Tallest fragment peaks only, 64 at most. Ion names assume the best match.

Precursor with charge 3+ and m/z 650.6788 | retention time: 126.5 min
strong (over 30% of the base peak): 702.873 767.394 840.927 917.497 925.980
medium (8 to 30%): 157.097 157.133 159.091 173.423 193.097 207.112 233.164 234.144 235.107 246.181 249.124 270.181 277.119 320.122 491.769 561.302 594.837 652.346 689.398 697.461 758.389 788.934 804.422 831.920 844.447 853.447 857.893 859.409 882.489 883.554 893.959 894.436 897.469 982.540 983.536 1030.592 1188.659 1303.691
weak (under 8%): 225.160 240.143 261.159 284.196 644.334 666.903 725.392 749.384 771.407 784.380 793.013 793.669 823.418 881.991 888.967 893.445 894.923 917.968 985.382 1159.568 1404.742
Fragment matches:
b2	157.097
Imm-W	159.091
internal-LF-CO	233.164
y2	246.181
internal-FE-CO	249.124
internal-LF	261.159
b3	270.181
internal-FE	277.119
y4	561.302
y10++	594.837
y11++	652.346
y5	689.398
y12++	702.873
y13-H2O++	758.389
y13++	767.394
y6	804.422
y14-H2O++	831.920
y14++	840.927
y15-NH3++	888.967
b16-H2O++	893.445
b16-NH3++	893.959
y15++	897.469
y16++	925.980
y8	1030.592
y10	1188.659
y11	1303.691
y12	1404.742
Proposed sequence: VGLFETDGTLLDKWEVK - near certain, 99%
Elemental formula: C90H140N20O28 | Calculated mass: 1949.0146 Da | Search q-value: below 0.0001 | Protein's organism: [Clostridium] asparagiforme | Measured neutral mass: 1949.015 Da

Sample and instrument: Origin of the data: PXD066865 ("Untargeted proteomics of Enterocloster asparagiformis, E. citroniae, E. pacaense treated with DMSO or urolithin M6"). The sample: material: cell lysate; treatment: vehicle (DMSO); time: 4 h. The proteins had been digested by trypsin. Tandem mass spectra were obtained on Orbitrap Fusion.